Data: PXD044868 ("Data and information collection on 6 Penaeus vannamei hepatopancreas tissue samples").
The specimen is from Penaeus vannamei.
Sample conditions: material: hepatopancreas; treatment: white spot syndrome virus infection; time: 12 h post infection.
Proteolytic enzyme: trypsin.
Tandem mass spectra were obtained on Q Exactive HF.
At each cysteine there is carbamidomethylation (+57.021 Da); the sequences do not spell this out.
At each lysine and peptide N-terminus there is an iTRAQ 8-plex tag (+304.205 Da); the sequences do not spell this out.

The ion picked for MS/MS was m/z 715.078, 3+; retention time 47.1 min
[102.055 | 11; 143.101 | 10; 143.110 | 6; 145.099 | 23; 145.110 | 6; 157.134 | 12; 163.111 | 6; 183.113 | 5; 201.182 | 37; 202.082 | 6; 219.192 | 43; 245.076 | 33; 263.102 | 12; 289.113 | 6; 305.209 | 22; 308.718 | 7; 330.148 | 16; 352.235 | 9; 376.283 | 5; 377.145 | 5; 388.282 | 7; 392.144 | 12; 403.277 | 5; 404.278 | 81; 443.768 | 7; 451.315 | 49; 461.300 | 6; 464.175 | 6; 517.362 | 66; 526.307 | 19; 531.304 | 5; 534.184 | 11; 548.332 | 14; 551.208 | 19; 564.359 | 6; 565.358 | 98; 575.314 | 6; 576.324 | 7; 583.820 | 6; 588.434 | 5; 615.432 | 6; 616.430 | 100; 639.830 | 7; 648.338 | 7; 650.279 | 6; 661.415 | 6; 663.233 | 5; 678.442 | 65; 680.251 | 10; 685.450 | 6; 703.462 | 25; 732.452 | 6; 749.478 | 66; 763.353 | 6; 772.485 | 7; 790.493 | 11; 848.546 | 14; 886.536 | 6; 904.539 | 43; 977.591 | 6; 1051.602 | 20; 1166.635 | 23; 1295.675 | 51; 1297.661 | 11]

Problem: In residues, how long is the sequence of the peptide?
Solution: It has 14 residues.

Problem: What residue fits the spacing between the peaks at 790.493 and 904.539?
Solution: Subtraction gives 114.046, which matches the residue mass of asparagine (N) (114.043).

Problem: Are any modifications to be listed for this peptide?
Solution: None.

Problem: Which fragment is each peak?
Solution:
451.32 → y1 +K
565.36 → y2 +N
678.44 → y3 +L
749.48 → y4 +A
848.55 → y5 +V
977.59 → y6 +E
404.28 → b1 +V
517.36 → b2 +L
616.43 → b3 +V
703.46 → b4 +S
790.49 → b5 +S
904.54 → b6 +N
1051.60 → b7 +F
1166.64 → b8 +D
1295.68 → b9 +E
548.33 → y2-NH3
661.42 → y3-NH3
732.45 → y4-NH3
685.45 → b4-H2O
772.49 → b5-H2O
376.28 → a1
588.43 → a3
202.08 → internal-SN
245.08 → internal-DE
263.10 → internal-FD
289.11 → internal-SSN
377.15 → internal-NFD
392.14 → internal-FDE
464.18 → internal-SNFD
102.06 → immonium E
305.21 → tag ion

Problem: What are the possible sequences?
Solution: VLVSSNFDEVALNK
P(correct): 99%